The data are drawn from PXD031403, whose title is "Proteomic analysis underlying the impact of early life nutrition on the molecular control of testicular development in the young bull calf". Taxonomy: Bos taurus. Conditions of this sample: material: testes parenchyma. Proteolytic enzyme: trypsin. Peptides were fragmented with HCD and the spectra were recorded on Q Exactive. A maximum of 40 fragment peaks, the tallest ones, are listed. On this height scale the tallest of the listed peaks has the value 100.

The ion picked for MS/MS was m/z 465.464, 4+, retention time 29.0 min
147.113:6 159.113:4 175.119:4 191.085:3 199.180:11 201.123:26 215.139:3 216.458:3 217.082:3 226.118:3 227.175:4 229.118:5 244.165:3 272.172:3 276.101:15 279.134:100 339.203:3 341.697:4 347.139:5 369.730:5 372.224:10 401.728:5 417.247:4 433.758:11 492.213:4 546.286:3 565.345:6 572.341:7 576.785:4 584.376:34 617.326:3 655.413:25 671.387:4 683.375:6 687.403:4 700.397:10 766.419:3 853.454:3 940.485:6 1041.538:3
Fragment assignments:
- y1, 175.119
- y3, 417.247
- y4, 546.286
- y5, 617.326
- b8++, 492.213
Hits: {"EHSEREQSMQAELER": 0.90}
Molecular formula: C73H119N25O30S; Intensity explained: 5%; Backbone bonds with an ion: 5 of 14; Protein: Scaffold attachment factor B (SAFB, A0AAF6DM79); Position in protein: 682-696; Precursor neutral mass: 1857.827 Da; Order not shown by the fragments: E1-S8, M9-Q10, L13-E14
Looks chimeric with: AGM[Oxidation]APLQVK (2+, m/z 465.76): y1 147.113, b3 276.101, b4 347.139, y5 584.376, y6 655.413